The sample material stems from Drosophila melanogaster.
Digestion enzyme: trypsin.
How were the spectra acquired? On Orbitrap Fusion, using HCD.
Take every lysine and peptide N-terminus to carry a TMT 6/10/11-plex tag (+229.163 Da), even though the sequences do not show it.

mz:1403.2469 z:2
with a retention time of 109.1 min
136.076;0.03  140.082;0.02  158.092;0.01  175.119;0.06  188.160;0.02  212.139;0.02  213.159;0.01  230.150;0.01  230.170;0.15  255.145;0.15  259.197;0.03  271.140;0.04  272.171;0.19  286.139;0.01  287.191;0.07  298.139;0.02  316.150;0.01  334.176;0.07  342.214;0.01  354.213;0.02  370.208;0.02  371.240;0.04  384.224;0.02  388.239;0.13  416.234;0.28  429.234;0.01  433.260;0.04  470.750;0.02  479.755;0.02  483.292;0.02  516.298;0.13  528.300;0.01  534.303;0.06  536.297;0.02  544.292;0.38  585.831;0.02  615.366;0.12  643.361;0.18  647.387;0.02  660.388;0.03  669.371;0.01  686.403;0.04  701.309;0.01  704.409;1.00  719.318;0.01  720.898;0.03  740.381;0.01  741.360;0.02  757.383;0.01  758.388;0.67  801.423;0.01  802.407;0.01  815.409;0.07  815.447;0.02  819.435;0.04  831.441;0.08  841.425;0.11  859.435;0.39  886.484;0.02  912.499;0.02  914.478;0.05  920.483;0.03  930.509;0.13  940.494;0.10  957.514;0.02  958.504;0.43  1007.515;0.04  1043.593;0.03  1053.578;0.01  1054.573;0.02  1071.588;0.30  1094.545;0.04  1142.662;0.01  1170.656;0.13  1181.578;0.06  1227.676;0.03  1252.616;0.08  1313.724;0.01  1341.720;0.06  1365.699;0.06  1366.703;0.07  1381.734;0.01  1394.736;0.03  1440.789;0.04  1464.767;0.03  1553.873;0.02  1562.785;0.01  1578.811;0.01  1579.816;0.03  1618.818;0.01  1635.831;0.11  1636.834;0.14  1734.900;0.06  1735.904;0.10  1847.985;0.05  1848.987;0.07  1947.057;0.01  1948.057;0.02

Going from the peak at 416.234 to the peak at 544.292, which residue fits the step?
The peaks are 128.058 apart, matching glutamine (Q) with residue mass 128.059.

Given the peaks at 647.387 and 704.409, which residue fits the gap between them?
Peak-to-peak difference 57.022; matches glycine (G), residue mass 57.021.

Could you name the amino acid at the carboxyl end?
Arginine [R].

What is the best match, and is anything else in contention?
GEQVDTVIVGNVIASSSTDGIYVPR (prob. 0.99)

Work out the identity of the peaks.
y6 (704.409), b5 (758.388), b7 (958.504), b6 (859.435), b3 (544.292), b8 (1071.588), b2 (416.234), y2 (272.171), b4 (643.361), y2-NH3 (255.145), cleaved tag (230.170), y16 13C (1636.834), a7 (930.509), a3 (516.298), a2 (388.239), b9 (1170.656), a4 (615.366), b6-H2O (841.425), y16 (1635.831), b7-H2O (940.494), y17 13C (1735.904), y12 (1252.616), a6 (831.441), GIY internal (334.176), y18 13C (1848.987), y13 13C (1366.703), b1 (287.191), y1 (175.119), y11 (1181.578), y4 (534.303), b11 (1341.720), y13 (1365.699), y17 (1734.900), y18 (1847.985), y3 (371.240), y10 (1094.545), VGN internal (271.140), b12 (1440.789), y7 (819.435), y9 (1007.515), imm. Y (136.076), a8 (1043.593), b10 (1227.676), y14 (1464.767), y8 (920.483), a1 (259.197), p-NH3 2+ (1394.736), y15 13C (1579.816), IVGN internal (384.224), y3-NH3 (354.213), b13 (1553.873), y5 (647.387), VGNV internal (370.208), y19 13C (1948.057), b5-NH3 (741.360), VDT-H2O internal (298.139), y15 (1578.811), y1-NH3 (158.092), a9 (1142.662), a11 (1313.724), y16-NH3 (1618.818), DTVI internal (429.234), VI internal (213.159), VDT internal (316.150), y19 (1947.057), y7-NH3 (802.407), b8-H2O (1053.578), DGI internal (286.139), b5-H2O (740.381), y7-H2O (801.423)

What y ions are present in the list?
y1, y2, y3, y4, y5, y6, y7, y8, y9, y10, y11, y12, y13, y14, y15, y16, y17, y18 and y19.

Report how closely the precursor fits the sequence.
Expected m/z 1403.2452; deviation +1.2 ppm.

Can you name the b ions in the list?
b1, b2, b3, b4, b5, b6, b7, b8, b9, b10, b11, b12 and b13.